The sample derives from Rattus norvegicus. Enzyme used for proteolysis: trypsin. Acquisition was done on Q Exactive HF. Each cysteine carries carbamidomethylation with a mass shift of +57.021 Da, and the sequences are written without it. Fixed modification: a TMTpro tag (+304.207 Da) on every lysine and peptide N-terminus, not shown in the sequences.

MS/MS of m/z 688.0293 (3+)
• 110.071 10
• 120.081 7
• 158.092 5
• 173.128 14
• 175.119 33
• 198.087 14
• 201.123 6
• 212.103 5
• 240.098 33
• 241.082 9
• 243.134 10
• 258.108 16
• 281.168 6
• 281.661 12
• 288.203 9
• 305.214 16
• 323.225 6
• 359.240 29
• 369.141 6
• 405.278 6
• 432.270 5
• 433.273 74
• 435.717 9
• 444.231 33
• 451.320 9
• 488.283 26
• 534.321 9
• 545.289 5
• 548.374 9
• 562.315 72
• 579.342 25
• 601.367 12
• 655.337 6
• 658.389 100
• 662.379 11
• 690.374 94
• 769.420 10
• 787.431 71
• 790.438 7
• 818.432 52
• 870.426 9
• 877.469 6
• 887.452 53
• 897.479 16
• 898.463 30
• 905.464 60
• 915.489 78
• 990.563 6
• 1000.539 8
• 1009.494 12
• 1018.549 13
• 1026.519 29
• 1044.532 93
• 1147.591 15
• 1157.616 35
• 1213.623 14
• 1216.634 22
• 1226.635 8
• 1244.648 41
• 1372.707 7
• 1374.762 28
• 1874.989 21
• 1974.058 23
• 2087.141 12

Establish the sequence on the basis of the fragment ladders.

The precursor at m/z 688.0293, charge 3+, has a neutral mass of 2061.066 Da.

y ions in order from the C-terminus, measured from water plus a proton (19.018):
y1 175.119: +156.101 = R
y2 288.203: +113.084 = L/I
y3 359.240: +71.037 = A
y4 488.283: +129.043 = E
y5 601.367: +113.084 = L/I
y6 658.389: +57.022 = G
y7 787.431: +129.042 = E
y8 915.489: +128.058 = Q
y9 1044.532: +129.043 = E
y10 1157.616: +113.084 = L/I
y11 1244.648: +87.032 = S
y12 1372.707: +128.059 = Q
The whole peptide (MH+) lies 689.37 above the last y ion, matching residues not identified by this step

b fragments, read from the N-terminus, starting with one proton (1.007):
b1 433.273: +432.266 = Q with the terminal +304.21
b2 562.315: +129.042 = E
b3 690.374: +128.059 = Q
b4 818.432: +128.058 = Q
b5 905.464: +87.032 = S
b6 1018.549: +113.085 = L/I
b7 1147.591: +129.042 = E

The peptide that matches is QEQQSLEQEGLEALR, with a calculated mass of 2061.066 Da. The ladders do not distinguish L from I.

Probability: 99%
Peak labels:
m/z 175.119: y1
m/z 288.203: y2
m/z 359.240: y3
m/z 488.283: y4
m/z 601.367: y5
m/z 658.389: y6
m/z 787.431: y7
m/z 915.489: y8
m/z 1044.532: y9
m/z 1157.616: y10
m/z 1244.648: y11
m/z 1372.707: y12
m/z 433.273: b1
m/z 562.315: b2
m/z 690.374: b3
m/z 818.432: b4
m/z 905.464: b5
m/z 1018.549: b6
m/z 1147.591: b7
m/z 158.092: y1-NH3
m/z 769.420: y7-H2O
m/z 897.479: y8-H2O
m/z 898.463: y8-NH3
m/z 1026.519: y9-H2O
m/z 1226.635: y11-H2O
m/z 545.289: b2-NH3
m/z 887.452: b5-H2O
m/z 1000.539: b6-H2O
m/z 405.278: a1
m/z 534.321: a2
m/z 662.379: a3
m/z 790.438: a4
m/z 877.469: a5
m/z 173.128: int. SL-CO
m/z 201.123: int. SL
m/z 240.098: int. EQ-H2O
m/z 243.134: int. LE
m/z 258.108: int. EQ
m/z 305.214: cleaved tag